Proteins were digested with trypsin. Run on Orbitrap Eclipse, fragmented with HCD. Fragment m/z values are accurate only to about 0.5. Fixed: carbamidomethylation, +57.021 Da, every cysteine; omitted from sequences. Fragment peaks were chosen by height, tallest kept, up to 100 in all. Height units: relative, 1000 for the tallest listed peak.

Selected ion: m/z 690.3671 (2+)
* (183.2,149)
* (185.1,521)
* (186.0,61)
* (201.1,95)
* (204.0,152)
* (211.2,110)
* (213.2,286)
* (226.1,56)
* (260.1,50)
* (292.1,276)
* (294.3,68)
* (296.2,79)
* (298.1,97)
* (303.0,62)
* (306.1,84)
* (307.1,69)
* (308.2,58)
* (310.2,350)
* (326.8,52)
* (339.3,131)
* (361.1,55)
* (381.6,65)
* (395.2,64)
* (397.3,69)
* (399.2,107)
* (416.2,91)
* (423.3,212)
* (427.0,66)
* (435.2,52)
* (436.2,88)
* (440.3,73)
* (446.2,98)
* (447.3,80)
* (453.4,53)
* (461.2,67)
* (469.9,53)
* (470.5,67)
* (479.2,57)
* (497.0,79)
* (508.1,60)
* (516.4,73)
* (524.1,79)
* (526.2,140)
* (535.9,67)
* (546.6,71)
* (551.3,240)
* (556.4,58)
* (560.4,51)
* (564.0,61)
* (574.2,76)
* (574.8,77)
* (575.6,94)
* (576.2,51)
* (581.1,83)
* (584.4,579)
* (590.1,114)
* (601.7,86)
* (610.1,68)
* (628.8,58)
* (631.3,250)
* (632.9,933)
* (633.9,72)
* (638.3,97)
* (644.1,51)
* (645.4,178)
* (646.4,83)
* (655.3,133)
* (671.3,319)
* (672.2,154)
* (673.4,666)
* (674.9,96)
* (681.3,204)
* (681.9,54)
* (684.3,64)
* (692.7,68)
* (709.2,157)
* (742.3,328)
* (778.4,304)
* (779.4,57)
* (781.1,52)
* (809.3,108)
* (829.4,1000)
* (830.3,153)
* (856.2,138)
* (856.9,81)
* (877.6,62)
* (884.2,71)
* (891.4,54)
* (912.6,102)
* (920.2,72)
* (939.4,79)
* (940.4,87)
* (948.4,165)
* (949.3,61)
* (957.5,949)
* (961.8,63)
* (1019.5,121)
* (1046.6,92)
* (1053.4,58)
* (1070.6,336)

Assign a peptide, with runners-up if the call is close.
- DPPLQSASPALQR (confidence 0.99)

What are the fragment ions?
a2 at 185.1, b2 at 213.2, b3-H2O at 292.1, y2 at 303.0, b3 at 310.2, a4 at 395.2, y3-NH3 at 399.2, y3 at 416.2, b4 at 423.3, b5 at 551.3, y5 at 584.4, y12++ at 632.9, b6 at 638.3, y6 at 671.3, y6 13C at 672.2, precursor-H2O++ at 681.3, b7 at 709.2, y7 at 742.3, b8-H2O at 778.4, y8 at 829.4, y8 13C at 830.3, y9-H2O at 939.4, y9-NH3 at 940.4, y9 at 957.5, y10 at 1070.6

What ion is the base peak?
At m/z 829.4: y8, corresponding to the last 8 residues (SASPALQR), charge 1+.

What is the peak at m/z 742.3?
The peak at m/z 742.3 is assigned to y7, which represents the last 7 residues (ASPALQR), charge 1+.

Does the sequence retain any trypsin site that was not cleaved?
It has none.

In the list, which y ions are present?
y2, y3, y5, y6, y7, y8, y9, y10 and y12.